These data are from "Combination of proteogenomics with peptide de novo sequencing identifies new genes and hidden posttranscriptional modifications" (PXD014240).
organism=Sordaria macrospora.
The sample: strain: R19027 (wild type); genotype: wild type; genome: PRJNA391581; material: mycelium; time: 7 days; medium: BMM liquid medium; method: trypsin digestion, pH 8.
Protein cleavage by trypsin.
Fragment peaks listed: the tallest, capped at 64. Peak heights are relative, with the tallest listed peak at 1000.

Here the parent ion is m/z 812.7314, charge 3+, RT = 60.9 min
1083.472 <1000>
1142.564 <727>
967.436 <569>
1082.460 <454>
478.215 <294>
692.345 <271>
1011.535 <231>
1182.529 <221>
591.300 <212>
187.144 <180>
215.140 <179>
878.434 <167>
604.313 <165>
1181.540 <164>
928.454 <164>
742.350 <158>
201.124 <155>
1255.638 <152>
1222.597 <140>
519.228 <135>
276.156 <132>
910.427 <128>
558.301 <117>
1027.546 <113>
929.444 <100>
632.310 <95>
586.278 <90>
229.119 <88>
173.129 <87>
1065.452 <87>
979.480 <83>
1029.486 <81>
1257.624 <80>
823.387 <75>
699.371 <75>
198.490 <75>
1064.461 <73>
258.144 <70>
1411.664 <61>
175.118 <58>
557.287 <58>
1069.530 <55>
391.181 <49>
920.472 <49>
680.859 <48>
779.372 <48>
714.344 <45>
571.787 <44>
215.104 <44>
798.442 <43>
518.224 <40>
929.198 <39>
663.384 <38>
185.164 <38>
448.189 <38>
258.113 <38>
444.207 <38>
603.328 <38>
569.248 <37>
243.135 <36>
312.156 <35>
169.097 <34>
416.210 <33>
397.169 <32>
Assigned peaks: y2 +EK at 276.156, y3 +D at 391.181, y4 +S at 478.215, y5 +I at 591.300, y6 +T at 692.345, y7 +M at 823.387, y8 +S at 910.427, y9 +G at 967.436, y10 +D at 1082.460, y11 +V at 1181.540, b2 +IT at 215.140, b4 +DN at 444.207, b5 +L at 557.287, b9 at 1027.546, b10 +D at 1142.564, b10++ at 571.787, b11 +L at 1255.638, y2-H2O at 258.144, y10-H2O at 1064.461, y10-NH3 at 1065.452, b3-H2O at 312.156, a2 at 187.144, int IS-CO at 173.129, int IS at 201.124, int DV at 215.104, int DL at 229.119
Best hit: ITDNLKQDVDLVDGSMTISDEK, 99%
Modifications: none | Monoisotopic mass: 2435.1737 Da | Matched intensity: 53% | Protein's organism: Sordaria macrospora